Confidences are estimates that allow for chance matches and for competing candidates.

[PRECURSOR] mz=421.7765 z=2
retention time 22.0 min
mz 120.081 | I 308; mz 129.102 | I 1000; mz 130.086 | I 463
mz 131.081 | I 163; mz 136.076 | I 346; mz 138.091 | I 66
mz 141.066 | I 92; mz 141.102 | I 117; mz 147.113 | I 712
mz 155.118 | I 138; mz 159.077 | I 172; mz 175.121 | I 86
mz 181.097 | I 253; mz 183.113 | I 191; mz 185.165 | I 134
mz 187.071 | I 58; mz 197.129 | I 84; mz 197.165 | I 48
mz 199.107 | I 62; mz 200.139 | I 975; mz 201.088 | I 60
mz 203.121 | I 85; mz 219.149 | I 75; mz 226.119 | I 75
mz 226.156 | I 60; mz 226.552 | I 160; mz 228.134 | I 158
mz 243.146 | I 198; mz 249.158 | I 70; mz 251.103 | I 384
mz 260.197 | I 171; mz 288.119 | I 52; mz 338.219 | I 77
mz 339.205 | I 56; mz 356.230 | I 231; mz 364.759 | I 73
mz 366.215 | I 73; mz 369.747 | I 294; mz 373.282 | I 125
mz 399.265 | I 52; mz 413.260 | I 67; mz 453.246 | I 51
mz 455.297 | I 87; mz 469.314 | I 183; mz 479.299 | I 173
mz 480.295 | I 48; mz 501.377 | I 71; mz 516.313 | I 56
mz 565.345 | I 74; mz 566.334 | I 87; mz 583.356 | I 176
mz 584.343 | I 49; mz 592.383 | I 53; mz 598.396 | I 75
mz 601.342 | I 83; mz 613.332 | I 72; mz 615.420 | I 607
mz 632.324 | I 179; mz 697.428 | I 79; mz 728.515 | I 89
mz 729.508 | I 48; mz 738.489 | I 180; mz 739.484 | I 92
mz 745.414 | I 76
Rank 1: NINKLIK, probability 99%
Modified residues: none
Chemical formula: C38H71N11O10
Theoretical neutral mass: 841.5385 Da
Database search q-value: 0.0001
Protein: Cysteine synthase (Ferpe_1992, H9UEU7)
Position in protein: 71-77
Residues whose order the peaks leave open: none
Fragment assignments: 129.10 is y1-H2O; 130.09 is y1-NH3; 147.11 is y1; 200.14 is a2; 228.13 is b2; 260.20 is y2; 356.23 is INK internal; 364.76 is y6^2+; 373.28 is y3; 413.26 is precursor-NH3^2+; 453.25 is b4-NH3; 469.31 is INKL internal; 501.38 is y4; 565.35 is b5-H2O; 566.33 is b5-NH3; 583.36 is b5; 598.40 is y5-NH3; 615.42 is y5

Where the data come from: The sample derives from Fervidobacterium pennivorans DSM 9078. Peptides were generated by digestion with trypsin. Run on Orbitrap Exploris 480.